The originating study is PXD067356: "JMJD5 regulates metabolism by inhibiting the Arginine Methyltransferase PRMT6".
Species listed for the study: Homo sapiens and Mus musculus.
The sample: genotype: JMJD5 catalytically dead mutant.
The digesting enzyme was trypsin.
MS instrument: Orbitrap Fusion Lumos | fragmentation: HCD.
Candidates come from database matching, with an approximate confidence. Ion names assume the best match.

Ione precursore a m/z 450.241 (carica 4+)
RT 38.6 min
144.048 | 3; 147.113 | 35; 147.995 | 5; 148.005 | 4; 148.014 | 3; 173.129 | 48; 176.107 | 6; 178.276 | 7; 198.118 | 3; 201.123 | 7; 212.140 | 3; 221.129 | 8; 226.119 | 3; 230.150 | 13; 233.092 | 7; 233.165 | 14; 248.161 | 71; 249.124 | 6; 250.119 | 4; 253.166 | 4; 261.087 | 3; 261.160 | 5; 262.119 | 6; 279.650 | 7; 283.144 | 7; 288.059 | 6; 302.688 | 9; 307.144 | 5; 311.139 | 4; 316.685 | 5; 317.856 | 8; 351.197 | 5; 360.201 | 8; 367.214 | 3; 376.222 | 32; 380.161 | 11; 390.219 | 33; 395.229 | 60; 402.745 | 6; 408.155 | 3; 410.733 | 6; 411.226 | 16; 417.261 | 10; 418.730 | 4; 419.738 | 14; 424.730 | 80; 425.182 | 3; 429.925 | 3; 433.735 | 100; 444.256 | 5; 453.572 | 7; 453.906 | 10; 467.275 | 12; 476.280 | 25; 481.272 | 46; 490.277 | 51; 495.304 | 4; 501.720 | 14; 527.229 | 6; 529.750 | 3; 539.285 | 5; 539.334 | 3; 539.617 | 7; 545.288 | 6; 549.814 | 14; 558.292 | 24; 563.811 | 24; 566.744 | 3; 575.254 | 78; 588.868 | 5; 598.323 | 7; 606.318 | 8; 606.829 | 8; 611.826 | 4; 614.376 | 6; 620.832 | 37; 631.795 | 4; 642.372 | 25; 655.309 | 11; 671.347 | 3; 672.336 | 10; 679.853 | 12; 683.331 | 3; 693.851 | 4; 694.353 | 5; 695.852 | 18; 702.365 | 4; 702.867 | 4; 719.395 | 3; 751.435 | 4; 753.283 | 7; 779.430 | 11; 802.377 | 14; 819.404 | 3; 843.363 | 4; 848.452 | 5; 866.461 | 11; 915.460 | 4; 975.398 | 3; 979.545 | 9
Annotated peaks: y1 147.113, SL-CO internal 173.129, y3++ 198.118, SL internal 201.123, FT-CO internal 221.129, PQ internal 226.119, y2-H2O 230.150, a2 233.165, y2 248.161, FT internal 249.124, b2 261.160, FN internal 262.119, y4++ 279.650, YF-CO internal 283.144, YF internal 311.139, b6++ 390.219, y3 395.229, b3 417.261, b7-H2O++ 424.730, FNY internal 425.182, b7++ 433.735, b8-H2O++ 481.272, b8++ 490.277, LRPQ internal 495.304, y4 558.292, b9++ 563.811, b10-H2O++ 611.826, a5 614.376, b10++ 620.832, b5 642.372, y5-NH3 655.309, y5 672.336, b11-NH3++ 693.851, b11-NH3++ isotope 694.353, b11++ 702.365, b11++ isotope 702.867, a6 751.435, b6 779.430, y6-NH3 802.377, y6 819.404, b7-H2O 848.452, b7 866.461, y7-NH3 915.460, b8 979.545
What it could be:
1. FLRPQHSLFNYFTK	99%
Explained intensity: 64%
Bond coverage: 11 of 13
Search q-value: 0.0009